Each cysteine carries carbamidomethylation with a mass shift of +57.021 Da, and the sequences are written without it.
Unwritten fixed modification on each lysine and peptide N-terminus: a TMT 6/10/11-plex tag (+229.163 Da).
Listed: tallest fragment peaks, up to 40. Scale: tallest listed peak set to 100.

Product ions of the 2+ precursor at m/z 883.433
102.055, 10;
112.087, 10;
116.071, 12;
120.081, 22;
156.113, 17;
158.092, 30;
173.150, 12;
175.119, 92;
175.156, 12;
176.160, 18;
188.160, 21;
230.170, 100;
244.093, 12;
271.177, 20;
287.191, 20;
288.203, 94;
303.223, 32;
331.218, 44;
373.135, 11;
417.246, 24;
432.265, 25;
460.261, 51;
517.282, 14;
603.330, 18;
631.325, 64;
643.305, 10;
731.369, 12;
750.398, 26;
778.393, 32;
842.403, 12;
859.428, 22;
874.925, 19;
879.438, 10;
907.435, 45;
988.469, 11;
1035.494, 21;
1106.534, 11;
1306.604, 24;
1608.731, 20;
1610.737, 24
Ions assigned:
mz,ion
102.055,imm E
112.087,imm R-NH3
120.081,imm F
158.092,y1-NH3
175.119,y1
230.170,whole tag
244.093,internal NE
271.177,y2-NH3
288.203,y2
303.223,a1
331.218,b1
373.135,internal NEE
417.246,y3
432.265,a2
460.261,b2
517.282,b3
603.330,a4
631.325,b4
643.305,y5-NH3
731.369,y6
750.398,a5
778.393,b5
842.403,y7-NH3
859.428,y7
874.925,precursor-NH3++
879.438,a6
907.435,b6
988.469,y8
1035.494,b7
1106.534,b8
1306.604,y11
Putative peptide: TEGNFEQANEELR
Conf.: near certain, 99%
Modifications: only the fixed ones | Elemental formula: C71[13C]4H117N20[15N]O28 | Calculated mass: 1764.8481 Da | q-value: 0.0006 | From protein: Voltage-dependent L-type calcium channel subunit alpha-1S (Cacna1s, Q02789) | Taxon: Mus musculus

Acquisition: organism=Mus musculus. Experimental condition: strain: C57BL/6 background; material: tibialis anterior muscle; health: mixed: healthy and Duchenne muscular dystrophy models; time: 16 weeks of age; multiplexed genotypes: wild type, mdx, mdx52 (3 mice each); fraction: IEF fraction 22. The peptides result from digestion with trypsin. The instrument in this experiment was Q Exactive; ions were fragmented by HCD.